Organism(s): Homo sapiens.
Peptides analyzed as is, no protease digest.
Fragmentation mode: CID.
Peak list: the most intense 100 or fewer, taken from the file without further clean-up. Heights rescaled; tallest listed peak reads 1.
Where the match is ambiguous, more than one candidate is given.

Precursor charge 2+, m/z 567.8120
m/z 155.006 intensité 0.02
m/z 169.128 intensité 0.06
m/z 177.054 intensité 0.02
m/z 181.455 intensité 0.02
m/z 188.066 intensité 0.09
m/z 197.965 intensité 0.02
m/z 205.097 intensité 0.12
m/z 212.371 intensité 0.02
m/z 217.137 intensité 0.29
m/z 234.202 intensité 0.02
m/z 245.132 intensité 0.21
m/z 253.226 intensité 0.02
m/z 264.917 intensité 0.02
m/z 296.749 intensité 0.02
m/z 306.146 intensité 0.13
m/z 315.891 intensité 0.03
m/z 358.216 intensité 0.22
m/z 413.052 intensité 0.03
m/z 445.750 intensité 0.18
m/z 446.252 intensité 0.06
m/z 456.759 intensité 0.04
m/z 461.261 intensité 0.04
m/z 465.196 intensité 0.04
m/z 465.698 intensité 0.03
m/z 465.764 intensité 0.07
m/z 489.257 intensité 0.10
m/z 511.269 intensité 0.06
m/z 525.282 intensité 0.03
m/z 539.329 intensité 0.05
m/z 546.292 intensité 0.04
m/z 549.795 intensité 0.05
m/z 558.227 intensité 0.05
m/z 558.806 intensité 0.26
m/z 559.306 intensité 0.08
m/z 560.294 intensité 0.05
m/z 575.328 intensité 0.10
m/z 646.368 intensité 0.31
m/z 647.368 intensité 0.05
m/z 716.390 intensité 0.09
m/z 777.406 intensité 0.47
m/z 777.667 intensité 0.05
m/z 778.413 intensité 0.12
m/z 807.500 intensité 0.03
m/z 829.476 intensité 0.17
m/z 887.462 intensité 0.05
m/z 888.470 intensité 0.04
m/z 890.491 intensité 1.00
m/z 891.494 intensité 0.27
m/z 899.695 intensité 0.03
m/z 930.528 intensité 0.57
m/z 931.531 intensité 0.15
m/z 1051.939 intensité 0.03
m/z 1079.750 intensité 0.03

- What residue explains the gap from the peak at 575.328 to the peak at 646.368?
  Observed 71.040, residue mass 71.037, matched to alanine (A).

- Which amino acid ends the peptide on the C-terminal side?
  Tryptophan, W.

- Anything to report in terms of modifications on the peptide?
  None to report.

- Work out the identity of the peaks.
    205.097 y1+
  217.137 a2+
  245.132 b2+
  306.146 y2+
  358.216 b3+
  445.750 y7++
  446.252 y7++ isotope
  456.759 b8-H2O++
  461.261 a4+
  465.764 b8++
  489.257 b4+
  511.269 y8++
  558.806 p-H2O++
  559.306 p-H2O++ isotope
  560.294 b5+
  575.328 y4+
  646.368 y5+
  647.368 y5+ isotope
  716.390 b6+
  777.406 y6+
  778.413 y6+ isotope
  829.476 b7+
  890.491 y7+
  891.494 y7+ isotope
  930.528 b8+
  931.531 b8+ isotope

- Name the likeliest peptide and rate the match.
  IMLMARLTW, 99%

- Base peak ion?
  The peak at m/z 890.491 is assigned to y7+, which represents the last 7 residues (LMARLTW), charge 1+.

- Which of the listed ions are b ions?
  b2, b3, b4, b5, b6, b7 and b8.

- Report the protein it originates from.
  Protein S100-A9 (S100A9, P06702), residues 80 to 88.

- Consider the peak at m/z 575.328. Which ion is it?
  The peak at m/z 575.328 is the ion y4+, which here means the last 4 residues (RLTW), charge 1+.